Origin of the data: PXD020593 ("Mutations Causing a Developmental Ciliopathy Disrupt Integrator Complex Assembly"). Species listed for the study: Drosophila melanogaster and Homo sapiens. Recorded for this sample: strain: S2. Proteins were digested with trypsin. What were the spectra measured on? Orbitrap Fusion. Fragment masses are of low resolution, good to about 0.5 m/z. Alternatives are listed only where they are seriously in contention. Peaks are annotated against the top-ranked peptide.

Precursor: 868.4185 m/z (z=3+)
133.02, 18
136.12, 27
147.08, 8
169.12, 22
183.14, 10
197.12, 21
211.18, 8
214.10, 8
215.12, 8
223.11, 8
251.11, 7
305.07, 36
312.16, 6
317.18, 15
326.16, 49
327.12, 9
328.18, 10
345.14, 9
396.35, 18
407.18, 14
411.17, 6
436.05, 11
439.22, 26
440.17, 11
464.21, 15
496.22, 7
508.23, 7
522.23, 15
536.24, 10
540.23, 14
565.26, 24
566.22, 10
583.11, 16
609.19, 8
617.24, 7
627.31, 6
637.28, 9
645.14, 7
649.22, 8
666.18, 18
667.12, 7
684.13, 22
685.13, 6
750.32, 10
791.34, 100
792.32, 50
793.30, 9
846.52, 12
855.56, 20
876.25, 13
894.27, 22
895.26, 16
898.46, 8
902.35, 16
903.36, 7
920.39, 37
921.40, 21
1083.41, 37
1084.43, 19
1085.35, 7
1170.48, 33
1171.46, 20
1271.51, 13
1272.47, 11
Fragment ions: [(147.08, "y1+ +K"), (317.18, "y3+ +GL"), (464.21, "y4+ +F"), (565.26, "y5+ +T"), (791.34, "y7+ +PE"), (396.35, "y7++"), (920.39, "y8+ +E"), (1083.41, "y9+ +Y"), (1170.48, "y10+ +S"), (1271.51, "y11+ +T"), (855.56, "y15++"), (305.07, "b3+ +SGC[Carbamidomethyl]"), (436.05, "b4+ +M"), (583.11, "b5+ +F"), (684.13, "b6+ +T"), (894.27, "b8+ +PI"), (496.22, "b9++ +P"), (902.35, "y8-H2O+"), (627.31, "y11-H2O++"), (846.52, "y15-H2O++"), (666.18, "b6-H2O+"), (876.25, "b8-H2O+"), (136.12, "immonium Y"), (566.22, "y5+ iso1"), (667.12, "b6-H2O+ iso1"), (685.13, "b6+ iso1"), (792.32, "y7+ iso1"), (895.26, "b8+ iso1"), (921.40, "y8+ iso1"), (1171.46, "y10+ iso1"), (1272.47, "y11+ iso1")]
Hits:
1) SGC[Carbamidomethyl]MFTPIPVELTSYEPETFGLK (99%)
PTMs: carbamidomethylation on C3
Bond coverage: 15 of 22
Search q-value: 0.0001
Protein match: Eukaryotic translation initiation factor 3 subunit F-1 (eIF3f1, Q9VN50)
Measured neutral mass: 2602.234 Da
Order not fixed by the main ion series: S1-C3, P7-I8, V10-L12, P17-E18, G21-L22